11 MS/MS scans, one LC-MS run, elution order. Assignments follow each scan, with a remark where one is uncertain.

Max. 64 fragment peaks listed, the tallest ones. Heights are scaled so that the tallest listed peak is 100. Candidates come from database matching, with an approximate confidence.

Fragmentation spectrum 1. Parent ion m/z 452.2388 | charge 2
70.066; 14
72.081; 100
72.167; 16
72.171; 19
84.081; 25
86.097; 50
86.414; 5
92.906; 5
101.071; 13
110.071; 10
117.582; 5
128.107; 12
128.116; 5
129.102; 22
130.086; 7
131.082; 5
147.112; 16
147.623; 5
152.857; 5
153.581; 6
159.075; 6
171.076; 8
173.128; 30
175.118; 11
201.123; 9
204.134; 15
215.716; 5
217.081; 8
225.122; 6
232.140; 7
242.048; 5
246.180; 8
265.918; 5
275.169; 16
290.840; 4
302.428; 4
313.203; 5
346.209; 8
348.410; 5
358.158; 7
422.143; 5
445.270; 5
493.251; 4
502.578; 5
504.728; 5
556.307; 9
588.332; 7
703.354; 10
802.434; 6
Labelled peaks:
  147.112 y1
  204.134 y2
  275.169 y3
  346.209 y4
  588.332 y6
  703.354 y7
  201.123 b2
  129.102 y1-H2O
  130.086 y1-NH3
  173.128 a2
  217.081 int. TD
  358.158 int. DEL
  72.081 Imm-V
  84.081 Imm-K-NH3
  86.097 Imm-L/I
Match: VTDELAAGK [probable]

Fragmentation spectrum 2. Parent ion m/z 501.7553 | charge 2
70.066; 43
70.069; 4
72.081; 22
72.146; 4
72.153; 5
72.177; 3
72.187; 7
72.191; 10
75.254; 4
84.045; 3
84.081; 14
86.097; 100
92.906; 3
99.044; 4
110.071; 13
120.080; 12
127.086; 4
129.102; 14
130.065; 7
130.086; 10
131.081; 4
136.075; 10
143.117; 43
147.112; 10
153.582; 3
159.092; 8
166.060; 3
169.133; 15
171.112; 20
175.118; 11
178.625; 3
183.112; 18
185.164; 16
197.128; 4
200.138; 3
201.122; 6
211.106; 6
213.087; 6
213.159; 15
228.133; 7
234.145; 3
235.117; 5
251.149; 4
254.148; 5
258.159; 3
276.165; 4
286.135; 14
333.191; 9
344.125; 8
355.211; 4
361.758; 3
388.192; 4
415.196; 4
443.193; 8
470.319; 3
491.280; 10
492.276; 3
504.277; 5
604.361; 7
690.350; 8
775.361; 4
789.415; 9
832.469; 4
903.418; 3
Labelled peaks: none
Match: unassigned

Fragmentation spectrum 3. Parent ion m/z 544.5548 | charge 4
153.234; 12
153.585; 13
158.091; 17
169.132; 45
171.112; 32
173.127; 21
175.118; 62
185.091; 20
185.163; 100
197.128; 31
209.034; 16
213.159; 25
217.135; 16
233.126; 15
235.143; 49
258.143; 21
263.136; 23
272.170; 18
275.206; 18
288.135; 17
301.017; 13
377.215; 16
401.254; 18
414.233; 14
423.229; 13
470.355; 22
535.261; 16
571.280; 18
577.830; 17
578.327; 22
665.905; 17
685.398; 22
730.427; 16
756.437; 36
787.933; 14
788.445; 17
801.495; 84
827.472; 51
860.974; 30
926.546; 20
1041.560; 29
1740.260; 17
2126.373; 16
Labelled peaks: none
Match: no reliable match

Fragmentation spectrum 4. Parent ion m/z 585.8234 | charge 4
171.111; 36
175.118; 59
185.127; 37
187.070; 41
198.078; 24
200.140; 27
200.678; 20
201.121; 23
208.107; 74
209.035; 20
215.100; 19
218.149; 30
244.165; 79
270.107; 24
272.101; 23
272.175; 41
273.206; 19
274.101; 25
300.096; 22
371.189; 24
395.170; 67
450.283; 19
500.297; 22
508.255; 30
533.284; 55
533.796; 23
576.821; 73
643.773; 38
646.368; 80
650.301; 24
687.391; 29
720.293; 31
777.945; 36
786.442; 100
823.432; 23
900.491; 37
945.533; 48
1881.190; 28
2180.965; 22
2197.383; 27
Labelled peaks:
  175.118 y1
  687.391 y11++
  786.442 y13++
  900.491 y15++
  187.070 b2
  371.189 b4
  823.432 b16++
Match: DALAAVDLPTIEVHLSNIHRR [probable]

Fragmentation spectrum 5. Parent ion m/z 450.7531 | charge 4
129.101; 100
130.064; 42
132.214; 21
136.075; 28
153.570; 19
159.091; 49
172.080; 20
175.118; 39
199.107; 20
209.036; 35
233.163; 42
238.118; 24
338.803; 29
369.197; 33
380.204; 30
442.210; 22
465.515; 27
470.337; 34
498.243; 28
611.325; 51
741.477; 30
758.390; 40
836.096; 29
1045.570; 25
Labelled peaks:
  175.118 y1
  369.197 y3
  498.243 y4
  611.325 y5
  758.390 y6
  442.210 int. PTGW
  159.091 Imm-W
Match: VLKPTGWFLFLEHGR [probable]

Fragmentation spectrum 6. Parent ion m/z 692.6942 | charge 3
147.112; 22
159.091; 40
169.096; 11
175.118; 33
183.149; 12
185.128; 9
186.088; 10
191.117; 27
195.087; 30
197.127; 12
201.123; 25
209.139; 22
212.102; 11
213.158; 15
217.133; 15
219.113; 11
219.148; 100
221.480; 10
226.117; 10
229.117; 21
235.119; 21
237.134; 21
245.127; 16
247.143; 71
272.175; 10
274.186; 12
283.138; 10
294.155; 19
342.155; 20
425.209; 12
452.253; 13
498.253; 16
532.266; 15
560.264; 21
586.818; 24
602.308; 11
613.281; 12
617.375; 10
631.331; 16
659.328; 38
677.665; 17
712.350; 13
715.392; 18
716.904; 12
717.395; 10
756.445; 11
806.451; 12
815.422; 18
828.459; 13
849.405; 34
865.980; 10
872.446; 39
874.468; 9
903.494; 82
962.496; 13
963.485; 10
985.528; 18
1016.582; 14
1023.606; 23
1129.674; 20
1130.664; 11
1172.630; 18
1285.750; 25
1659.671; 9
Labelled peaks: none
Match: none found
Seems to contain ions of: AFFGHVPFPLLHVDTSYK (3+, m/z 692.36): y1 147.112, b2 219.113, y4 498.253, b5 560.264, y5 613.281, b6 659.328, y6 712.350, y7 849.405, y8 962.496, y10 1172.630

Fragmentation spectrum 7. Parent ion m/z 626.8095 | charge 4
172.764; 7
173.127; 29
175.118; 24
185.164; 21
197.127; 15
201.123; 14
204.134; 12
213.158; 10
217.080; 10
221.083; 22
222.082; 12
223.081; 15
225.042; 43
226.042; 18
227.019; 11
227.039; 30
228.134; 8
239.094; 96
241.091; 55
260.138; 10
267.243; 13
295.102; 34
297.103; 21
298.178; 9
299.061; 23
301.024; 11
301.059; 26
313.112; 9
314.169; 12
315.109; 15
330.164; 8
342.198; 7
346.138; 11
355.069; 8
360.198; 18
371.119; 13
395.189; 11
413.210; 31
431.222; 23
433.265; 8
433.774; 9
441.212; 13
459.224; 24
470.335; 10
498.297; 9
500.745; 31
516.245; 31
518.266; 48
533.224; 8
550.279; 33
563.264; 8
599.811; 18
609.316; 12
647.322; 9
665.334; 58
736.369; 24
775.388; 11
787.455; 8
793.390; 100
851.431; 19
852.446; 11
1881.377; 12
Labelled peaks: none
Match: unidentified

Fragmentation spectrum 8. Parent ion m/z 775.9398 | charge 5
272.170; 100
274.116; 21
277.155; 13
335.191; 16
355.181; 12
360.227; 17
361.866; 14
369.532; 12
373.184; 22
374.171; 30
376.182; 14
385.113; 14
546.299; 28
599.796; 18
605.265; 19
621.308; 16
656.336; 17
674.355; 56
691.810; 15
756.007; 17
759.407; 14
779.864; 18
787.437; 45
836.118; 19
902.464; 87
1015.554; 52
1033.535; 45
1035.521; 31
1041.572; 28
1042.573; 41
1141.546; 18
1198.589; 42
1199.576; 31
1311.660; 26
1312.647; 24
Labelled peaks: none
Match: no reliable match

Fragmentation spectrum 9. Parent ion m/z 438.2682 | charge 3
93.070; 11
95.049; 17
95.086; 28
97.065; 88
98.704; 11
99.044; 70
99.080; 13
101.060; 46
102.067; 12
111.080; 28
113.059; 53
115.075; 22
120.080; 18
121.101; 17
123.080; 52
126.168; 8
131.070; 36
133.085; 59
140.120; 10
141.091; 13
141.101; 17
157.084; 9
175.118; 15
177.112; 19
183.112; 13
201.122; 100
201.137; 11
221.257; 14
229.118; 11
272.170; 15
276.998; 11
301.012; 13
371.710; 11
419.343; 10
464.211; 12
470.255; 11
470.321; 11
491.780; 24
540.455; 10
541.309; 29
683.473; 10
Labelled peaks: none
Match: unidentified

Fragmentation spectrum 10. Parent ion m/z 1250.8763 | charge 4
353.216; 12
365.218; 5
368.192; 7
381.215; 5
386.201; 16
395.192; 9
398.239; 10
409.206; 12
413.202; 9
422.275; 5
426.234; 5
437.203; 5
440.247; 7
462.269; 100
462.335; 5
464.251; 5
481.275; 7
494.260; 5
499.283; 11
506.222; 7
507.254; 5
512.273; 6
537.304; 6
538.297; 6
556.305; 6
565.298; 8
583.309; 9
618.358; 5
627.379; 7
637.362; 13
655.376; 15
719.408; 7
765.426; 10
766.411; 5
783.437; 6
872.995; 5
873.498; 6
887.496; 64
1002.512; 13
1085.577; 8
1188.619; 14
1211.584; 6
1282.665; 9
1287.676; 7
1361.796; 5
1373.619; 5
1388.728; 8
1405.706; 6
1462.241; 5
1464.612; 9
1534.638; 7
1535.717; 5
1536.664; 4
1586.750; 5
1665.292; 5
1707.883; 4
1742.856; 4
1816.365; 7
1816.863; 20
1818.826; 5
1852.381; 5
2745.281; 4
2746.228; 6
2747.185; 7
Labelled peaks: none
Match: no peptide assigned

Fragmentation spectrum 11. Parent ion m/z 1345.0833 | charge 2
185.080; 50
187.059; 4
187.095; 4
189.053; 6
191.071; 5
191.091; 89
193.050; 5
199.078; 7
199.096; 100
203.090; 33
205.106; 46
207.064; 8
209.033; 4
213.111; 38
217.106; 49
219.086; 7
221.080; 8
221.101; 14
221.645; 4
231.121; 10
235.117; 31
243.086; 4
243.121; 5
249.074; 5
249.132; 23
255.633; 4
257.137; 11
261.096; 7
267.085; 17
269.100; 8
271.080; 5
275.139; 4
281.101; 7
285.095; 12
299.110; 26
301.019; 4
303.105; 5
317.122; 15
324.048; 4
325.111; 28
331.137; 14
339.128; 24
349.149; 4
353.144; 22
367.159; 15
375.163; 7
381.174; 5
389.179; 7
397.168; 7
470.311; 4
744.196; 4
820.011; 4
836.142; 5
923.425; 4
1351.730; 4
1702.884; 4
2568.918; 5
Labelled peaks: none
Match: unidentified

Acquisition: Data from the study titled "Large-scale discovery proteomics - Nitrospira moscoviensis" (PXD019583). The sample derives from Nitrospira moscoviensis. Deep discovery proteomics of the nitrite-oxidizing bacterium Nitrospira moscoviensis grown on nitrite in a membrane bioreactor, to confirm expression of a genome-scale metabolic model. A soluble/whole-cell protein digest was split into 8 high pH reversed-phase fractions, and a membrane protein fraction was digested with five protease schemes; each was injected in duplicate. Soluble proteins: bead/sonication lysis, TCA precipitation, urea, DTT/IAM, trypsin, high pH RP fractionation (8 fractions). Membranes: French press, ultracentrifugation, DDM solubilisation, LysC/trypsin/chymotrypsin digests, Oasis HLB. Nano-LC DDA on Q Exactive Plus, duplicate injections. The sample: run type: fraction series; strain: M-1; genome: NZ_CP011801.1; material: cells; medium: NOB mineral salts medium with nitrite; setting: membrane bioreactor, steady state; extract: soluble protein fraction, high pH reversed-phase fractionated; fraction: high pH fraction 8. Digestion protease: trypsin.